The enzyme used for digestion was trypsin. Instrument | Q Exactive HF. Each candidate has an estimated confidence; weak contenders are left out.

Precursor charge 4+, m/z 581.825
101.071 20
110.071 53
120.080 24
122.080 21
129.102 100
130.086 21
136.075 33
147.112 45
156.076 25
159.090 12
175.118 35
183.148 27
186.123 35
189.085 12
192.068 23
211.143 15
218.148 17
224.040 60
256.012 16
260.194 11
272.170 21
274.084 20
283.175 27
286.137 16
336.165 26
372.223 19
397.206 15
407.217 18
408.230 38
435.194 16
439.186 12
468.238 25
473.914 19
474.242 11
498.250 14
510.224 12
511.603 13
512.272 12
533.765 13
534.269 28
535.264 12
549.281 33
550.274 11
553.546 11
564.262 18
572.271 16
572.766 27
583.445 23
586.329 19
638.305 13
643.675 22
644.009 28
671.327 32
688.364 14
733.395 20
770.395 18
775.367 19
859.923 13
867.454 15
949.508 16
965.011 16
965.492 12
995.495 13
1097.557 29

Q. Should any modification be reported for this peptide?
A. No, nothing to report.

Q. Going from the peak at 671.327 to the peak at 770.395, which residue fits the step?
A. A gap of 99.068 fits valine (V), residue mass 99.068.

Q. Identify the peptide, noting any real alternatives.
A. LPGKPLADIHGKPMVVHVMER, almost certain

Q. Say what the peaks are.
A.
immonium H	110.071
y1	175.118
a2	183.148
b2	211.143
PGK internal	283.175
y5^2+	336.165
PLAD internal	397.206
y12^3+	473.914
y4	534.269
y9^2+	549.281
y17^3+	643.675
y17^3+ isotope	644.009
y5	671.327
y6	770.395
y17^2+	965.011
y9	1097.557

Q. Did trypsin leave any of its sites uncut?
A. None present.

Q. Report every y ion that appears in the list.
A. y1, y4, y5, y6, y9, y12 and y17.

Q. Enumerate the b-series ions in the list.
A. b2.